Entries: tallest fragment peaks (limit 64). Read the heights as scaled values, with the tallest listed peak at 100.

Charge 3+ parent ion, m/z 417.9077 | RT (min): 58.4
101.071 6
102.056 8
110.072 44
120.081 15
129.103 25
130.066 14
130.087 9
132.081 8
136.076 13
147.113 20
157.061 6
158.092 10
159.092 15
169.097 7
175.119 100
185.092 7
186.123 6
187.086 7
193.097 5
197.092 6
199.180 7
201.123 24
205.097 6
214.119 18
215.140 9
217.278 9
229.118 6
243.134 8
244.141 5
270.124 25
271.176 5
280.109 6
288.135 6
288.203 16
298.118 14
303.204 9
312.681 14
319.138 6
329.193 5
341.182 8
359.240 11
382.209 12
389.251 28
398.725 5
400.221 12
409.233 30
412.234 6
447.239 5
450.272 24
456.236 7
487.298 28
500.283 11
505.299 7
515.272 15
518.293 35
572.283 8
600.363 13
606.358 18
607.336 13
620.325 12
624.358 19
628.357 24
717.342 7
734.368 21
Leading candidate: RATWLHQALR (99%)
Elemental formula: C56H90N20O13
Theoretical neutral mass: 1250.6996 Da
Cleavages seen: 7 of 9
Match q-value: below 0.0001
Protein's organism: Homo sapiens
Measured neutral mass: 1250.701 Da
Order not fixed by the main ion series: R1-T3
Interpreted peaks:
mz,ion
101.071,Q immonium
110.072,H immonium
158.092,y1-NH3
159.092,W immonium
175.119,y1
271.176,y2-NH3
288.203,y2
312.681,y5++
329.193,b3
359.240,y3
412.234,precursor-NH3+++
447.239,b7++
487.298,y4
515.272,b4
600.363,a5
607.336,y5-NH3
624.358,y5
628.357,b5

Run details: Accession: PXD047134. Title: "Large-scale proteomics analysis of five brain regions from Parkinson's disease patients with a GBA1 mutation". The sample under study is from Homo sapiens. Non-targeted proteomics of post-mortem brain tissue from Parkinson's disease patients with a GBA1 mutation, idiopathic Parkinson's disease patients and matched controls. The study asks how protein levels and pathways differ between these groups across five brain regions. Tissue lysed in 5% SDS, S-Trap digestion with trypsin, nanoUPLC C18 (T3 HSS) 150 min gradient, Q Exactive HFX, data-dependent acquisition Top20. Experimental condition: material: brain tissue; clinical group: idiopathic Parkinson's disease. The proteins underwent trypsin digestion. The peptide ions were fragmented by HCD.